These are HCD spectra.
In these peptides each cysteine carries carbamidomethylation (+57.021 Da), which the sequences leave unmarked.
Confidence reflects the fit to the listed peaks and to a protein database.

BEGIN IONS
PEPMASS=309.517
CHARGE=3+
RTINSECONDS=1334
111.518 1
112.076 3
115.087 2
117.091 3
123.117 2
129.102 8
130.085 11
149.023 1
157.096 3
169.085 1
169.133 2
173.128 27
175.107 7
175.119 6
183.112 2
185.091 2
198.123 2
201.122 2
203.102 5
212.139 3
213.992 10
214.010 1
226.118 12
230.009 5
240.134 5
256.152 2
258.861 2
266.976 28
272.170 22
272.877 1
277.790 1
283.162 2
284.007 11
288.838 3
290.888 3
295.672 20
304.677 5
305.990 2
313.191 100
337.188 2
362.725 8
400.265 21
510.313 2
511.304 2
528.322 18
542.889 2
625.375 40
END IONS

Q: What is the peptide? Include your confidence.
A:
1) TTVPQKPR: 0.99

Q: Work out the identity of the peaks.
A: 313.191 -> y5 2+; 625.375 -> y5; 173.128 -> internal-TV-CO; 272.170 -> y2; 400.265 -> y3; 528.322 -> y4; 226.118 -> internal-PQ; 362.725 -> y6 2+; 175.107 -> a2; 175.119 -> y1; 203.102 -> b2; 304.677 -> y5-NH3 2+; 256.152 -> y4-NH3 2+; 185.091 -> b2-H2O; 201.122 -> internal-TV; 183.112 -> internal-TV-H2O; 198.123 -> internal-PQ-CO; 510.313 -> y4-H2O

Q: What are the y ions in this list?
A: y1, y2, y3, y4, y5 and y6.

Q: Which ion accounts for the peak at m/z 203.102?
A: m/z: 203.102 | Ion: b2 | Description: the first 2 residues (TT), charge 1+

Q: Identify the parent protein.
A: Polymerase delta-interacting protein 3 (POLDIP3, Q9BY77), residues 105 to 112.

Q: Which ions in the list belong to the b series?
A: b2.